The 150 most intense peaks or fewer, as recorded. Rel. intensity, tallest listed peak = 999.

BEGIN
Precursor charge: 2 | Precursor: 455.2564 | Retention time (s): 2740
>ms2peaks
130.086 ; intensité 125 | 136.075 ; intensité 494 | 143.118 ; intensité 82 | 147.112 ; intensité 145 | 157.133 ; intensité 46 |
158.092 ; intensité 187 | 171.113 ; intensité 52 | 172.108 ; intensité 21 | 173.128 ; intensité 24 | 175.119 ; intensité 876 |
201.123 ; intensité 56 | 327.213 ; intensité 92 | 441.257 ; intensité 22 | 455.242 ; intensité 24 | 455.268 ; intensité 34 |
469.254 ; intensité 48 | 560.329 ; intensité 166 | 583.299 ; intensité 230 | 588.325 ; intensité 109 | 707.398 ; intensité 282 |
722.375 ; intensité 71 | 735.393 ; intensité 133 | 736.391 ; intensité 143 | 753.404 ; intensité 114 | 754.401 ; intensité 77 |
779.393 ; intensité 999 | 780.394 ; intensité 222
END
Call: IGRNFFR - secure, 98%
Theoretical neutral mass: 908.4981 Da; Error: +0.2 ppm; Bonds covered: 5 of 6; Neutral mass: 908.498 Da; Order not fixed by the main ion series: I1-G2
Fragment ions: y1 175.119 | y3 469.254 | y4 583.299 | b2 171.113 | b3 327.213 | b4 441.257 | b5 588.325 | b6 735.393 | y1-NH3 158.092 | y5-NH3 722.375 | y6-NH3 779.393 | a2 143.118 | a5 560.329 | a6 707.398 | y6-NH3 iso1 780.394

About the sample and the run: Proteins were digested with trypsin. Mass spectrometer: Q Exactive.